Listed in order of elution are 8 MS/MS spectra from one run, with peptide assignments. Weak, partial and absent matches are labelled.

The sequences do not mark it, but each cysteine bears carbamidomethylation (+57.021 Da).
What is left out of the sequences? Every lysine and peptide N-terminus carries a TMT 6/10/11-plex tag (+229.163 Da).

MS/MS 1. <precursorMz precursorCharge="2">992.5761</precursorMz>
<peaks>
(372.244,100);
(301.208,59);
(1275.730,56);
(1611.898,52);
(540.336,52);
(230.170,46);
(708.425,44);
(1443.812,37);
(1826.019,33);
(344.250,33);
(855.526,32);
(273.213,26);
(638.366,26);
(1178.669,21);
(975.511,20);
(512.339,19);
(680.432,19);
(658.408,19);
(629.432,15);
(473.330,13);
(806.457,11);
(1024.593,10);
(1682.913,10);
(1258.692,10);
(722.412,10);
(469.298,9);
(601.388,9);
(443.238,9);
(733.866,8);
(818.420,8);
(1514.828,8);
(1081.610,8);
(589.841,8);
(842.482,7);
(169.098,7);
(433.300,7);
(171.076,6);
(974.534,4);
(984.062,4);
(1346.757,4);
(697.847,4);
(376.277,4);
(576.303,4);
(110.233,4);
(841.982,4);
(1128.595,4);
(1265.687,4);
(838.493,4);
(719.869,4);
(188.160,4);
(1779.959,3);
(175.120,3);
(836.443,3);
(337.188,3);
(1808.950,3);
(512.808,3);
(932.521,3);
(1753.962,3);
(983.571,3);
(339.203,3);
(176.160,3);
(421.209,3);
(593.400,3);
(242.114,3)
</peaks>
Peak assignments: b2 at 372.244, b1 at 301.208, y9 at 1275.730, y13 at 1611.898, b4 at 540.336, whole tag at 230.170, b6 at 708.425, y11 at 1443.812, a2 at 344.250, y5 at 855.526, a1 at 273.213, y9^2 at 638.366, y8 at 1178.669, a4 at 512.339, a6 at 680.432, y3 at 629.432, y2 at 473.330, y13^2 at 806.457, y9-NH3 at 1258.692, y11^2 at 722.412, b3 at 469.298, y7 at 1081.610, y8^2 at 589.841, y14^2+i at 842.482, internal-AP at 169.098, y10 at 1346.757, y1 at 376.277, y14^2 at 841.982, y5-NH3 at 838.493, internal-APAP at 337.188, precursor-NH3^2 at 983.571, internal-PPPE at 421.209
Candidate: AAPAPAPPPEPERPK isolated at M+1, probability 0.99

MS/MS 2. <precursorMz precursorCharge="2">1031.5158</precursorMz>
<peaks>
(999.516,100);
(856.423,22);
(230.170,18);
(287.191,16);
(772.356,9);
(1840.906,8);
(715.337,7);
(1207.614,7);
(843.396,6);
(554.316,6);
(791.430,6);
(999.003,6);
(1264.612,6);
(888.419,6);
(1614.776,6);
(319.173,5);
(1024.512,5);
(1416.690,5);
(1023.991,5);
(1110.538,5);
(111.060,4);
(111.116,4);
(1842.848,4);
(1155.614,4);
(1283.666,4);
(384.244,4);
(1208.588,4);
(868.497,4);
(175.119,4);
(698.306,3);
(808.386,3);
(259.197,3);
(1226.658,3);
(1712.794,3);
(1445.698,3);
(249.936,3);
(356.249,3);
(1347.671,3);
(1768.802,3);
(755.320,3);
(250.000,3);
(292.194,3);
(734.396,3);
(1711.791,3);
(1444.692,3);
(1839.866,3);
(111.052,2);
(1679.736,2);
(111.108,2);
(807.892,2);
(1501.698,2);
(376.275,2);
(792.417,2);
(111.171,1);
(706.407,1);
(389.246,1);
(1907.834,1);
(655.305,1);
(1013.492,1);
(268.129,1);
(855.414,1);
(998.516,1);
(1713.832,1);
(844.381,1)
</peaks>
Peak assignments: precursor-CH4SO^2 at 999.516, y19-CH4SO^2 at 856.423, whole tag at 230.170, b1 at 287.191, y8 at 772.356, y7 at 715.337, y13 at 1207.614, y9 at 843.396, b4 at 554.316, y14 at 1264.612, y19^2 at 888.419, y18-CH4SO at 1614.776, y3 at 319.173, y12 at 1110.538, b2 at 384.244, y1 at 175.119, y7-NH3 at 698.306, a1 at 259.197, a2 at 356.249, b13 at 1347.671, y8-NH3 at 755.320, y11 at 1013.492, internal-PP(+15.99)G at 268.129, b7 at 855.414
Candidate: GPP(+15.99)GPM(+15.99)GPPGLAGPP(+15.99)GESGR, probability 0.60; alternatively GPP(+15.99)GP(+15.99)MGPPGLAGPP(+15.99)GESGR, probability 0.05

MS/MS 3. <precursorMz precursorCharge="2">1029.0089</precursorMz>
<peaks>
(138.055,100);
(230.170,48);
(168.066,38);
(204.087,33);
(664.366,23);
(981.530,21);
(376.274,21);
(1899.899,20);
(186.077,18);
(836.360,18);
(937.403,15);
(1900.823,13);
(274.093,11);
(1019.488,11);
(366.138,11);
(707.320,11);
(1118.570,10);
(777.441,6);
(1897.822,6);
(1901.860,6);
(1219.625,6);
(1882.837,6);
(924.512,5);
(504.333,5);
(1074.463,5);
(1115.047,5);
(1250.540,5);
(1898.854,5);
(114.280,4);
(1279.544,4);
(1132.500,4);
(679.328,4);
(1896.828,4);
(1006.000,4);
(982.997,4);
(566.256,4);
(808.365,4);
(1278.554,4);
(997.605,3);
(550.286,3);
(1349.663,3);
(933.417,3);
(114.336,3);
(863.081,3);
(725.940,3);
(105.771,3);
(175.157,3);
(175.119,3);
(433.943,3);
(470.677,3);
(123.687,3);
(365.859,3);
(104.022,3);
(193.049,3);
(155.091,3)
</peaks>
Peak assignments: whole tag at 230.170, y3 at 664.366, y6 at 981.530, y1 at 376.274, b5 at 836.360, b6 at 937.403, precursor-NH3^2 at 1019.488, b4 at 707.320, y4 at 777.441, y8 at 1219.625, y5 at 924.512, y2 at 504.333, b7 at 1074.463, a4 at 679.328, b8^2 at 566.256, a5 at 808.365, b9 at 1278.554, a3 at 550.286
Candidate: SCTEETHGFICQK isolated at M+2, probability 0.99

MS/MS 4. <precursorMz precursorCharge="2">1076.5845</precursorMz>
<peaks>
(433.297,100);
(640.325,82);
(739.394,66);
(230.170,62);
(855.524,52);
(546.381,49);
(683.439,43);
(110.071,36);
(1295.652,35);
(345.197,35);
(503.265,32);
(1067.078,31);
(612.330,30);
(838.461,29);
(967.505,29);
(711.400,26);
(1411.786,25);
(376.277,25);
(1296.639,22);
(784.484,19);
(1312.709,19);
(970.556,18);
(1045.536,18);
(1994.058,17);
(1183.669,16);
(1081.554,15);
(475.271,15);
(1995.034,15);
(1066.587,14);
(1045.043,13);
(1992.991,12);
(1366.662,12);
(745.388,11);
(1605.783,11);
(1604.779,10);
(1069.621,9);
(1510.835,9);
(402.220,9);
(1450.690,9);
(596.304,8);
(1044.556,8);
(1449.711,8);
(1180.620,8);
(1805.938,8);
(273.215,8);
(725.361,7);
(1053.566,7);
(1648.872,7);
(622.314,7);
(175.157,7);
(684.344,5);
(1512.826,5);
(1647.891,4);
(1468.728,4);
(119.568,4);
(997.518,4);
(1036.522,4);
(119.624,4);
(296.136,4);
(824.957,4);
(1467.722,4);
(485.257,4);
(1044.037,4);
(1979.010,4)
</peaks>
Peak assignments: y2 at 433.297, b4 at 640.325, b5 at 739.394, whole tag at 230.170, y6 at 855.524, y3 at 546.381, y4 at 683.439, H immonium at 110.071, b10 at 1295.652, b1 at 345.197, b3 at 503.265, precursor-NH3^2 at 1067.078, a4 at 612.330, b6 at 838.461, b7 at 967.505, a5 at 711.400, y11 at 1411.786, y1 at 376.277, y5 at 784.484, y10 at 1312.709, y7 at 970.556, y9 at 1183.669, b8 at 1081.554, a3 at 475.271, precursor-H2O^2 at 1066.587, b11 at 1366.662, b13+i at 1605.783, b13 at 1604.779, y8 at 1069.621, y12 at 1510.835, b2 at 402.220, b12-NH3 at 1450.690, b12-H2O at 1449.711, b9 at 1180.620, y15 at 1805.938, b12-H2O^2 at 725.361, b4-H2O at 622.314, y13 at 1647.891, b12+i at 1468.728, internal-GTH at 296.136, b12 at 1467.722, b3-H2O at 485.257
Candidate: DGTHVVENVDATHIGK isolated at M+2, probability 0.99

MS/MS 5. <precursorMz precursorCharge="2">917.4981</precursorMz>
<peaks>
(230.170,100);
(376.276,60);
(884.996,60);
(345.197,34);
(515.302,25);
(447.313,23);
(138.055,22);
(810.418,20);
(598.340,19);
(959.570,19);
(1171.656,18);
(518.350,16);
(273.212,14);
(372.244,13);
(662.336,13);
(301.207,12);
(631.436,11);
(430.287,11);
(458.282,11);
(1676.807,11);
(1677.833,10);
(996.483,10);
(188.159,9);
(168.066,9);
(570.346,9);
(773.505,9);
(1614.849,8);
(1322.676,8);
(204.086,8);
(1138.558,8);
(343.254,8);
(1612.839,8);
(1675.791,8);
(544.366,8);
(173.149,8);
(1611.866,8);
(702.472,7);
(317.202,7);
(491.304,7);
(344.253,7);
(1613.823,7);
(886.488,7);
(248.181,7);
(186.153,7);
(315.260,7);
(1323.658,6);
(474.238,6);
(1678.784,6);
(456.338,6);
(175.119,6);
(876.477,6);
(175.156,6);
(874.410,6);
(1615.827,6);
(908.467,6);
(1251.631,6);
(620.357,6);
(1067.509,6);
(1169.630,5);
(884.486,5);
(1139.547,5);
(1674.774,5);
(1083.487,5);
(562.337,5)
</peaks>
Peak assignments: whole tag at 230.170, y1 at 376.276, precursor-CH4SO^2 at 884.996, b1 at 345.197, b3 at 515.302, y2 at 447.313, b6-CH4SO at 810.418, b4-CH4SO at 598.340, y8 at 959.570, y10 at 1171.656, y3 at 518.350, b4 at 662.336, y4 at 631.436, a2 at 430.287, b2 at 458.282, b8-CH4SO at 996.483, y6 at 773.505, b12-CH4SO at 1322.676, b10-CH4SO at 1138.558, y5 at 702.472, a1 at 317.202, b6 at 874.410
Candidate: DLGM(+15.99)PDGEAALAAK isolated at M+1, probability 0.99

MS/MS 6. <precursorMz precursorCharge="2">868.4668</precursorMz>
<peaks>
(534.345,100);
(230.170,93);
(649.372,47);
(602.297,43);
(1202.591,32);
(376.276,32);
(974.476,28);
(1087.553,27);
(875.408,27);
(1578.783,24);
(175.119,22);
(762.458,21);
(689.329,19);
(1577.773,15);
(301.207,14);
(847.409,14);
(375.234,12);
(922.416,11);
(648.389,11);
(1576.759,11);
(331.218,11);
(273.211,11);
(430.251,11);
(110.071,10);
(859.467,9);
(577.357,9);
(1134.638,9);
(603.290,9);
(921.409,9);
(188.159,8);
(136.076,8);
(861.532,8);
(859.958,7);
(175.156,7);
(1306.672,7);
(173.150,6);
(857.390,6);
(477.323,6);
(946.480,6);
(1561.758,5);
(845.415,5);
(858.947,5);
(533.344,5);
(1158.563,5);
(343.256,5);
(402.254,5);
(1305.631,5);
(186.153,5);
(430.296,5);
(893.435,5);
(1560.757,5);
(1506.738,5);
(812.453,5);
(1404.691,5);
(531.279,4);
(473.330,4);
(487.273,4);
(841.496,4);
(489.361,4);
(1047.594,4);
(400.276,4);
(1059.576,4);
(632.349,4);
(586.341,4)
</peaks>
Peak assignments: y3 at 534.345, whole tag at 230.170, y4 at 649.372, b4 at 602.297, b9 at 1202.591, y1 at 376.276, b7 at 974.476, b8 at 1087.553, b6 at 875.408, y5 at 762.458, b5 at 689.329, b1 at 301.207, a6 at 847.409, a1 at 273.211, b2 at 430.251, precursor-H2O^2 at 859.467, y8 at 1134.638, y6 at 861.532, precursor-NH3^2 at 859.958, y10 at 1306.672, b6-H2O at 857.390, y2 at 477.323, a7 at 946.480, a2 at 402.254, b3 at 487.273, y7 at 1047.594, y4-NH3 at 632.349
Candidate: AEGDSWVLN(+0.98)GTK, probability 0.99

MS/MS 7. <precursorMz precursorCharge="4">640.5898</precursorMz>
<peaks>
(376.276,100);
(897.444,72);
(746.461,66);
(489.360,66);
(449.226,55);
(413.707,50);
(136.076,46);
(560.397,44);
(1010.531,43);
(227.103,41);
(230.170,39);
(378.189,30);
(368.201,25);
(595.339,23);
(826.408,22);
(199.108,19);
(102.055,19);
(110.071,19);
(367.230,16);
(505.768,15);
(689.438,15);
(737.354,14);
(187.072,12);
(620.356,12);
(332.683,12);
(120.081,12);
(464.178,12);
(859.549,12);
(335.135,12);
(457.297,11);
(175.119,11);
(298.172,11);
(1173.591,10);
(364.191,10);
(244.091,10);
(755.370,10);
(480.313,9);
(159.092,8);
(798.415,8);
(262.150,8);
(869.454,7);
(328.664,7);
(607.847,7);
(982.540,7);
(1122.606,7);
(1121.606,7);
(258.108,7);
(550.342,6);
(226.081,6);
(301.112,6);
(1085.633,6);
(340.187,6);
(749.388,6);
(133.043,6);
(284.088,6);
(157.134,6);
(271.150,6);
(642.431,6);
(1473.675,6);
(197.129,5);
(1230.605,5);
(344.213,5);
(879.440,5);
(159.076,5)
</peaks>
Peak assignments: y1 at 376.276, b6 at 897.444, y5 at 746.461, y2 at 489.360, b6^2 at 449.226, b5^2 at 413.707, Y immonium at 136.076, y3 at 560.397, b7 at 1010.531, internal-EP at 227.103, whole tag at 230.170, b4^2 at 378.189, b3 at 595.339, b5 at 826.408, internal-EP-CO at 199.108, E immonium at 102.055, H immonium at 110.071, b1 at 367.230, b7^2 at 505.768, y4 at 689.438, b11^2 at 737.354, internal-GE at 187.072, internal-YGNE at 464.178, y6 at 859.549, internal-YGN at 335.135, b3^2 at 298.172, b8 at 1173.591, internal-NE at 244.091, b4 at 755.370, b2 at 480.313, a5 at 798.415, a6 at 869.454, y9^2 at 607.847, a7 at 982.540, internal-GEA at 258.108, internal-NE-H2O at 226.081, internal-GNE at 301.112, y8 at 1085.633, internal-PEI at 340.187, C(cam) immonium at 133.043, b9 at 1230.605, b6-H2O at 879.440, internal-GE-CO at 159.076
Candidate: HIDCAAIYGNEPEIGEALK isolated at M+1, probability 0.99

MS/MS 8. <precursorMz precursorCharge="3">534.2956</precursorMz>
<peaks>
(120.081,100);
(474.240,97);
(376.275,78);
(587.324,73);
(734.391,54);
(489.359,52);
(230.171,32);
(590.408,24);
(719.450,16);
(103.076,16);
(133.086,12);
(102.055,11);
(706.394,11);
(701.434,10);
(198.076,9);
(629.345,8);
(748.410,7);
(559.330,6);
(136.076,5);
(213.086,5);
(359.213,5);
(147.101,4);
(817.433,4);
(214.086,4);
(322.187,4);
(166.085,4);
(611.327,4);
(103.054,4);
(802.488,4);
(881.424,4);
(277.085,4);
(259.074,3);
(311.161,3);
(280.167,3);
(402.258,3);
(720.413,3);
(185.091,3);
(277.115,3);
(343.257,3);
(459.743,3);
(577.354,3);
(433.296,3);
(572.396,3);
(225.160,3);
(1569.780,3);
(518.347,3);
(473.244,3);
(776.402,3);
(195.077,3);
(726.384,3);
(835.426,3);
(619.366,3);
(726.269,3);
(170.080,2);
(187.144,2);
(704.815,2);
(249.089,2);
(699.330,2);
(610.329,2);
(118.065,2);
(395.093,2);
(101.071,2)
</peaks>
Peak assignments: F immonium at 120.081, b2 at 474.240, y1 at 376.275, b3 at 587.324, b4 at 734.391, y2 at 489.359, whole tag at 230.171, y3 at 590.408, y4 at 719.450, E immonium at 102.055, a4 at 706.394, y4-H2O at 701.434, a3 at 559.330, b1 at 359.213, b5-CH4SO at 817.433, y5-CH4SO at 802.488, b5 at 881.424, internal-M(+15.99)E at 277.085, internal-M(+15.99)E-H2O at 259.074, y3-H2O at 572.396, internal-M(+15.99)E-CO at 249.089
Candidate: EDIFM(+15.99)ETLK isolated at M+1, probability 0.99

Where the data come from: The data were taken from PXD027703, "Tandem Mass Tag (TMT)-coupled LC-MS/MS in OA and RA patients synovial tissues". In terms of species, the sample is from Homo sapiens. Recorded for this sample: run type: fraction series; material: synovial tissue; mixed groups: rheumatoid arthritis pools and osteoarthritis pools; extract: high pH reversed-phase peptide fraction. Digest: trypsin. Instrument: Q Exactive, HCD.